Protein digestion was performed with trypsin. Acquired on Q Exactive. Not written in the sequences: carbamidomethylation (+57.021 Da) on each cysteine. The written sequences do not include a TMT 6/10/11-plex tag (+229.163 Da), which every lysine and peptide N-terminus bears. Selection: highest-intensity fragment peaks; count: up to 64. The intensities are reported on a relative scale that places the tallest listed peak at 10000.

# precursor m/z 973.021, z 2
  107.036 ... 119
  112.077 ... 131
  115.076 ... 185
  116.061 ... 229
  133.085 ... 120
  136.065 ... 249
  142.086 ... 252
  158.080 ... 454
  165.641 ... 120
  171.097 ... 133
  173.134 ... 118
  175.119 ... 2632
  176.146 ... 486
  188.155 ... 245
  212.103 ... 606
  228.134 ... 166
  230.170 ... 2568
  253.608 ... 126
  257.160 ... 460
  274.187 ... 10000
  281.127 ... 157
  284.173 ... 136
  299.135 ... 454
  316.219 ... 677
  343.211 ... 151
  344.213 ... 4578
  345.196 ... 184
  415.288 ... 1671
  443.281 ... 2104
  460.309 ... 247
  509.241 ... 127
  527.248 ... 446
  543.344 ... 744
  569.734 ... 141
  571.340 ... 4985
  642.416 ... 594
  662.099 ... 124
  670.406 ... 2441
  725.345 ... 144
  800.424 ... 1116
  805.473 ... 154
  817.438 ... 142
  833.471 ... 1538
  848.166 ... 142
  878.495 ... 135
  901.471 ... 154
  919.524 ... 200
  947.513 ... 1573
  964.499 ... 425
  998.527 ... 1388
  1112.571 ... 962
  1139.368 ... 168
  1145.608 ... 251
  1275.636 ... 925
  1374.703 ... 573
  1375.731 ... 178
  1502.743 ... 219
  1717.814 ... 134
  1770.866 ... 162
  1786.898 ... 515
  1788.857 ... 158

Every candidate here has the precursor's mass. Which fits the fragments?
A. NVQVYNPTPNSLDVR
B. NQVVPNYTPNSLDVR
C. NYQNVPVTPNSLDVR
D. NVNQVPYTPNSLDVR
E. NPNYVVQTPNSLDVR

A

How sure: 99%
Explained peaks:
175.119	y1
212.103	int NP
228.134	int VQ
230.170	whole tag
257.160	y2-NH3
274.187	y2
299.135	int PNS
316.219	a1
344.213	b1
415.288	a2
443.281	b2
527.248	int PNSLD
543.344	a3
571.340	b3
642.416	a4
670.406	b4
800.424	y7
805.473	a5
833.471	b5
901.471	y8
919.524	a6
947.513	b6
964.499	precursor-NH3^2+
998.527	y9
1112.571	y10
1145.608	b8
1275.636	y11
1374.703	y12
1502.743	y13